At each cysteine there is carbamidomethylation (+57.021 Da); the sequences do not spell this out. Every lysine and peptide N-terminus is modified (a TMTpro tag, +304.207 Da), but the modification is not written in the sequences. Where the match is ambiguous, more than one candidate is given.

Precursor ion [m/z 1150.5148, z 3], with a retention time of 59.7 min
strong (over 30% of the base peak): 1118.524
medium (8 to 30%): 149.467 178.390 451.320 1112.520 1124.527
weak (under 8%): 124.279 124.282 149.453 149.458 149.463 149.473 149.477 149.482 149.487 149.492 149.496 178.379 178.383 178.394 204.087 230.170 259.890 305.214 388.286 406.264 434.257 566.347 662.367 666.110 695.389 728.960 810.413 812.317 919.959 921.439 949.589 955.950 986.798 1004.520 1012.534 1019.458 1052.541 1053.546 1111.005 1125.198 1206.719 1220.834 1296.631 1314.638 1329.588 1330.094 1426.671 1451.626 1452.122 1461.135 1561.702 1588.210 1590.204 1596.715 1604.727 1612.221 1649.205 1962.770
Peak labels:
ion	m/z
y1	451.320
y2	566.347
y3	695.389
y4	810.413
y6	1052.541
y8	1314.638
b1	434.257
b3	662.367
b6	1004.520
b8	1296.631
b14-H3PO4^2	1019.458
a1	406.264
tag ion	305.214
y6 13C	1053.546
Potential peptides:
  ELDENVEYEERES(+79.97)EFDIEDEDK, very likely
  ELDENVEY(+79.97)EERESEFDIEDEDK, long shot
These differ only in where the modification sits.
Modified residues: phosphorylation on S13
Chemical formula: C131[13C]14H220N29[15N]4O61P
Calculated mass: 3448.5216 Da
Matched intensity: 16%
Backbone bonds with an ion: 10 of 21
Protein's organism: Mus musculus
Measured neutral mass: 3448.523 Da

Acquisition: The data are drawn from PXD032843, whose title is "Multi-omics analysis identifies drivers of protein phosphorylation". The sample was prepared from Mus musculus. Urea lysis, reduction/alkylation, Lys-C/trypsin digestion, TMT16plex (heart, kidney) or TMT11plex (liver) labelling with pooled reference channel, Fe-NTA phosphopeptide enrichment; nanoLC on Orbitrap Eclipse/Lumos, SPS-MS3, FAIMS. Sample details: strain: Collaborative Cross strains (mixed in multiplex); material: kidney; treatment: fasted 6 hours; extract: Fe-NTA phosphopeptide enrichment; multiplexed samples: male and female mice of 58 Collaborative Cross strains plus pooled reference. The enzyme used for digestion was trypsin. Frag. method: HCD.